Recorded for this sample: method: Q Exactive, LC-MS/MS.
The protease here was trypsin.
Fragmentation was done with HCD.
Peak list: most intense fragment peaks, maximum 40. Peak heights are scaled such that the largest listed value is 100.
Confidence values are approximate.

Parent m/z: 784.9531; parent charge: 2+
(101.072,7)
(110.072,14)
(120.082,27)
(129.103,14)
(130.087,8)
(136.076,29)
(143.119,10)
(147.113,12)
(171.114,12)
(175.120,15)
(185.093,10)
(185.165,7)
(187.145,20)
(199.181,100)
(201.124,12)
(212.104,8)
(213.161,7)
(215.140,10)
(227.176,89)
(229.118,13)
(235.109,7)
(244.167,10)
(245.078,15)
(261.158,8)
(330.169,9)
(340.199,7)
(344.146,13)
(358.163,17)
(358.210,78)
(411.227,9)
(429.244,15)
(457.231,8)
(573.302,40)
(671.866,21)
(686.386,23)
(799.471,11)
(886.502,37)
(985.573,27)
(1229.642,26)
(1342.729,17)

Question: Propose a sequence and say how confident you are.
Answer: LILN(deam)EVSLLGSAPGGK
Confidence in the match: near certain

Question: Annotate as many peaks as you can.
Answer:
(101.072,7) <unknown>
(110.072,14) <unknown>
(120.082,27) <unknown>
(129.103,14) <y1-H2O>
(130.087,8) <y1-NH3>
(136.076,29) <unknown>
(143.119,10) <int. LG-CO>
(147.113,12) <y1>
(171.114,12) <int. LG>
(175.120,15) <unknown>
(185.093,10) <unknown>
(185.165,7) <unknown>
(187.145,20) <unknown>
(199.181,100) <a2>
(201.124,12) <int. SL>
(212.104,8) <int. PGG>
(213.161,7) <unknown>
(215.140,10) <unknown>
(227.176,89) <b2>
(229.118,13) <int. LN(deam)>
(235.109,7) <unknown>
(244.167,10) <unknown>
(245.078,15) <int. N(deam)E>
(261.158,8) <y3>
(330.169,9) <unknown>
(340.199,7) <y4-H2O>
(344.146,13) <int. N(deam)EV>
(358.163,17) <int. LN(deam)E>
(358.210,78) <y4>
(411.227,9) <unknown>
(429.244,15) <y5>
(457.231,8) <int. LN(deam)EV>
(573.302,40) <y7>
(671.866,21) <y14^2>
(686.386,23) <y8>
(799.471,11) <y9>
(886.502,37) <y10>
(985.573,27) <y11>
(1229.642,26) <y13>
(1342.729,17) <y14>

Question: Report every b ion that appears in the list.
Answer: b2.

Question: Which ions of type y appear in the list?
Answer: y1, y3, y4, y5, y7, y8, y9, y10, y11, y13 and y14.

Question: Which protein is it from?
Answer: Aldehyde oxidase (AOX1, Q06278), residues 496 to 511.

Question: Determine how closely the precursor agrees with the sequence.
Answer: The theoretical value, m/z 784.9483, yields a relative error of +6.1 ppm.